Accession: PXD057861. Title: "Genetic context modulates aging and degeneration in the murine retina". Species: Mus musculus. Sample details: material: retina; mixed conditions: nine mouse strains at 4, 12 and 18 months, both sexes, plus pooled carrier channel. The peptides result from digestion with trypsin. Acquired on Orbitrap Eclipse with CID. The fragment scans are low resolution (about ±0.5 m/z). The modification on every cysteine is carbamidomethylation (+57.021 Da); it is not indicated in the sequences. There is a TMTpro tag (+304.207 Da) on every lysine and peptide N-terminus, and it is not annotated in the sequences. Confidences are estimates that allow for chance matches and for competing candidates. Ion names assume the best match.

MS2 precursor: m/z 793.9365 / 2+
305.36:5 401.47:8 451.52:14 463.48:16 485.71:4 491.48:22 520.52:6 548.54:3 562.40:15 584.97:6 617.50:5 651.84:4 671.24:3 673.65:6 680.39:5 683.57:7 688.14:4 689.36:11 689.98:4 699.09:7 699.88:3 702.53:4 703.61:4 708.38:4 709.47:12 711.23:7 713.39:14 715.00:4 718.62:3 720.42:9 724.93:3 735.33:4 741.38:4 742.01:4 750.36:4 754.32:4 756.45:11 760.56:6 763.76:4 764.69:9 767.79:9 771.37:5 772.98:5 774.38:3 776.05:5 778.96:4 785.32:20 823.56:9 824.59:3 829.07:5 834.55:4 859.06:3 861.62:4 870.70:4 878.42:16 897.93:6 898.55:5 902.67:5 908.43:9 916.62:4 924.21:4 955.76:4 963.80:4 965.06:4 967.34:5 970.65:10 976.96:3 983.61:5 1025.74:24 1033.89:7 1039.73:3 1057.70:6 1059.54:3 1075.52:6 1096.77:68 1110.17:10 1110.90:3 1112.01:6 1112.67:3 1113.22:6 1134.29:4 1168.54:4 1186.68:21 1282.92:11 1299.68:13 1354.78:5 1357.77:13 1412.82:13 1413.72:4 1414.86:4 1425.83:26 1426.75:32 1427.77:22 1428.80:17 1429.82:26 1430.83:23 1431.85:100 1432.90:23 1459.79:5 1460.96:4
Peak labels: y9+ at 1096.77, y8+ at 1025.74, b1+ at 491.48, b7+ at 1186.68, p-H2O++ at 785.32, y7+ at 878.42, a1+ at 463.48, b2+ at 562.40, b8+ at 1299.68, b9+ at 1412.82, b3+ at 709.47, b5+ at 970.65, b4+ at 823.56, y6+ at 764.69, y3+ at 401.47, b6+ at 1057.70, y5+ at 617.50, b7-H2O+ at 1168.54, b9+ isotope at 1413.72, b4+ isotope at 824.59, b6-H2O+ at 1039.73
Best candidate: WAFNFSELIR (99%)
Modified residues: only the fixed ones
Molecular formula: C70[13C]7H112N16[15N]2O18
Calculated monoisotopic mass: 1585.8578 Da
Explained intensity: 32%
Cleavages seen: 9 of 9
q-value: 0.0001
Organism: Mus musculus
Neutral mass: 1585.858 Da